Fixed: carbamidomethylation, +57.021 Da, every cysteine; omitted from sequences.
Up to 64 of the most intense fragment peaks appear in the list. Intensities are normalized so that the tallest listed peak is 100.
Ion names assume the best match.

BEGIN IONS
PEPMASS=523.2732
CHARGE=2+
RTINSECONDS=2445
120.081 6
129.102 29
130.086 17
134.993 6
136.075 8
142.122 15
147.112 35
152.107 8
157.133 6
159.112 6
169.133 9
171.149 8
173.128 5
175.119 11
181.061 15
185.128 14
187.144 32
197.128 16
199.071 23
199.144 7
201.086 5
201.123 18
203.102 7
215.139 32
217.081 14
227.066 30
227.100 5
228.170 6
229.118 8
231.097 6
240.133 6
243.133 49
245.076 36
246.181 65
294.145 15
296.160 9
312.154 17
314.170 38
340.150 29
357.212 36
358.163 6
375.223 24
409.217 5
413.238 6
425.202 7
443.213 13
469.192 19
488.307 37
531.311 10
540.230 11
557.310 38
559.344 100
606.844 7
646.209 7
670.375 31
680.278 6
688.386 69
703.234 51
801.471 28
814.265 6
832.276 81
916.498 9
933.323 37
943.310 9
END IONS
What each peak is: y5 559.344, y6 688.386, y2 246.181, int. LE 243.133, int. LEA 314.170, y4 488.307, b2 245.076, y3-H2O 357.212, y1 147.112, int. LE-CO 215.139, y6-H2O 670.375, b2-H2O 227.066, y1-H2O 129.102, b3-H2O 340.150, y7 801.471, y3 375.223, b4-H2O 469.192, int. DL-CO 201.123, y1-NH3 130.086, a2 217.081, int. AL 185.128, int. EALQ[+0.9840] 443.213, b5-H2O 540.230, int. LEA-H2O 296.160, y8 916.498, int. DL 229.118, b3 358.163, int. ALQ[+0.9840]V 413.238, y2-H2O 228.170, int. AL-CO 157.133, int. EA 201.086
Candidate: EDLEALQ[+0.9840]VK
Conf.: confident
Alternatives: none in contention
PTMs: deamidation on Q7; Error: -2.0 ppm; Matched intensity: 63%; Cleavages seen: 8 of 8; Protein: Exostosin-2 (EXT2, Q93063); Taxon: Homo sapiens; Neutral mass: 1044.532 Da; Residues whose order the peaks leave open: none

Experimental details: Sample species: Homo sapiens. Proteins were digested with trypsin. Precursor fragmentation: HCD.